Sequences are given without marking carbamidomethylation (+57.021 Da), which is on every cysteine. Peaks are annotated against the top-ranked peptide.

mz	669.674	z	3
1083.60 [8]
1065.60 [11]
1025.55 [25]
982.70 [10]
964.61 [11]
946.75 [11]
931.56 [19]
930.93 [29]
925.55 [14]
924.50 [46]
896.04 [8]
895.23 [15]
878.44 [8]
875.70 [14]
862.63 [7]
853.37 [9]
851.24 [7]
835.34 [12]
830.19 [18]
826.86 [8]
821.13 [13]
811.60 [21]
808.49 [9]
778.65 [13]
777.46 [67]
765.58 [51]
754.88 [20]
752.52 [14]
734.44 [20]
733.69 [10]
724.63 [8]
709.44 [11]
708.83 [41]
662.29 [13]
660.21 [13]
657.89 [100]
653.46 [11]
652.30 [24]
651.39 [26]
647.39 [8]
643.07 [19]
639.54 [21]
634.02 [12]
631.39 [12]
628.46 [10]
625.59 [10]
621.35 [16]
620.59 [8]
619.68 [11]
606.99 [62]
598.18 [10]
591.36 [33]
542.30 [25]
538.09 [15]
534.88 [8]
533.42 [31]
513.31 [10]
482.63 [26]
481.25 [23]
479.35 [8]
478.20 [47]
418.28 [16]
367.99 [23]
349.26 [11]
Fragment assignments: [(349.26, "y(3) +MAK"), (478.20, "y(4) +E"), (591.36, "y(5) +I"), (662.29, "y(6) +A"), (777.46, "y(7) +D"), (924.50, "y(8) +F"), (1025.55, "y(9) +T"), (513.31, "y(9)++"), (628.46, "y(11)++ +TE"), (481.25, "b(4)"), (639.54, "b(6) +GT"), (752.52, "b(7) +L"), (853.37, "b(8) +T"), (982.70, "b(9) +E"), (1083.60, "b(10) +T"), (542.30, "b(10)++"), (708.83, "b(13)++ +FDA"), (765.58, "b(14)++ +I"), (830.19, "b(15)++ +E"), (930.93, "b(17)++ +MA"), (621.35, "b(6)-H2O"), (734.44, "b(7)-H2O"), (533.42, "b(10)-H2O++"), (606.99, "b(11)-H2O++"), (479.35, "y(4) 13C"), (778.65, "y(7) 13C"), (925.55, "y(8) 13C")]
Peptide candidates:
1. [Delta:H(2)C(2)]-VNQIGTLTETFDAIEMAK (high)
Calculated mass: 2006.0030 Da
Protein's organism: Bacillus subtilis
Measured neutral mass: 2006.000 Da
Order taken from the database: V1-I4, G5-T6, M16-A17

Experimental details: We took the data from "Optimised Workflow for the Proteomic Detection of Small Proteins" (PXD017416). Material from Bacillus subtilis subsp. subtilis str. 168 was analysed. The protease used was trypsin. The experiment used CID for fragmentation. MS2 resolution: low (0.5 m/z tolerance).